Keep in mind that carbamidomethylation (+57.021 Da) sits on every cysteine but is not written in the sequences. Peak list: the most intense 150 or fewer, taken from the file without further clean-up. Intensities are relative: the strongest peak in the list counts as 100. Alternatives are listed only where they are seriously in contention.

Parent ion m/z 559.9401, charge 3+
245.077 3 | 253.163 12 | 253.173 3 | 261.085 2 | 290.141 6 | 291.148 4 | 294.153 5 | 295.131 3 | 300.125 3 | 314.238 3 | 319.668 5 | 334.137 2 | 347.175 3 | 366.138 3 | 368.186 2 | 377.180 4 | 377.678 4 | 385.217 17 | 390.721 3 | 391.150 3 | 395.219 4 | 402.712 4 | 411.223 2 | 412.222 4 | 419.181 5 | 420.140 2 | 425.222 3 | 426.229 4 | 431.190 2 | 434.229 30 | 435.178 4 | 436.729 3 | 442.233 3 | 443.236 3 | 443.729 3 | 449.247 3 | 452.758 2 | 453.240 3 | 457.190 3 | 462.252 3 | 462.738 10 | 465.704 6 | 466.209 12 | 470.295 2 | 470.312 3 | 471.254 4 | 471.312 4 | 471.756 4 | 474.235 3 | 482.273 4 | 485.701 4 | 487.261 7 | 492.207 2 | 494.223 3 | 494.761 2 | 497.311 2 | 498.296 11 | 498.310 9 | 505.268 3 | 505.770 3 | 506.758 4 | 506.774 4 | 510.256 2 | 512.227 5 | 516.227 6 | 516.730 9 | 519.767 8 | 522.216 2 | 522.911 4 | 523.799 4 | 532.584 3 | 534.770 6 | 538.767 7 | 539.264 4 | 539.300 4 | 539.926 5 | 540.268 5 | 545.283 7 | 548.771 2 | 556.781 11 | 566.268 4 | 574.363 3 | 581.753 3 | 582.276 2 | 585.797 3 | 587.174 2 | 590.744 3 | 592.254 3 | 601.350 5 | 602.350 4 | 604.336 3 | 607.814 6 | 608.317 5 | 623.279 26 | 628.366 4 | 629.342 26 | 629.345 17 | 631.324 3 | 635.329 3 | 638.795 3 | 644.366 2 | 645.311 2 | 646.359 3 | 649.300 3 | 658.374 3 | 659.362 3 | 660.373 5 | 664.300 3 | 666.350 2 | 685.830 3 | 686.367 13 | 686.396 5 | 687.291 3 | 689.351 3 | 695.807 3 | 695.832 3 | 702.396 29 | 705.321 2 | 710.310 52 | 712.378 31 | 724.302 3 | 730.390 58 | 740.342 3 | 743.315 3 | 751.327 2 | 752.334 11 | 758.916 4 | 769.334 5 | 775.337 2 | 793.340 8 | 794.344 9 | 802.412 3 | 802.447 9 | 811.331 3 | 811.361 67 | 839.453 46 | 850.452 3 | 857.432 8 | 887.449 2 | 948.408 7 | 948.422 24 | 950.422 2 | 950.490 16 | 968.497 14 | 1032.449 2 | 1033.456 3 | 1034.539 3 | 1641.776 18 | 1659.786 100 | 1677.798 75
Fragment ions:
245.077 → int. ED
253.163 → b(2)-NH3+
290.141 → y(2)+
334.137 → int. GFE
368.186 → b(3)-NH3+
385.217 → b(3)+
419.181 → y(3)+
425.222 → b(7)-H2O++
434.229 → b(7)++
465.704 → y(8)-H2O++
470.312 → a(4)+
498.310 → b(4)+
516.227 → y(9)-H2O++
516.730 → y(9)-NH3++
556.781 → b(10)++
566.268 → y(4)+
581.753 → y(10)-H2O++
601.350 → a(5)+
623.279 → y(5)+
629.345 → b(5)+
638.795 → y(11)-NH3++
685.830 → b(12)-H2O++
695.807 → y(12)-H2O++
702.396 → a(6)+
710.310 → y(6)+
712.378 → b(6)-H2O+
730.390 → b(6)+
752.334 → b(13)++
793.340 → y(7)-H2O+
794.344 → y(7)-NH3+
811.361 → y(7)+
948.422 → y(8)+
950.490 → b(8)-H2O+
968.497 → b(8)+
1032.449 → y(9)-NH3+
1033.456 → y(9)-NH3+ isotope
1677.798 → prec+
First choice: LRDLMTHTSGFEDR, 99%
Mods: none; Chemical formula: C70H112N22O24S; Theoretical neutral mass: 1676.7941 Da; Intensity explained: 49%; Protein: Penicillin-binding protein (CCNA_02190, A0A0H3CA22); Protein's organism: Caulobacter vibrioides; Neutral mass: 1676.798 Da; Residues the ladder does not order: L1-D3

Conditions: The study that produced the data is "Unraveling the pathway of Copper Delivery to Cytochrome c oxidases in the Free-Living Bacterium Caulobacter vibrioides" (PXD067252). Source species: Caulobacter vibrioides NA1000. Conditions of this sample: strain: NA1000; material: whole cells. Enzymatic digestion was performed using trypsin. The experiment used timsTOF Pro as its mass spectrometer.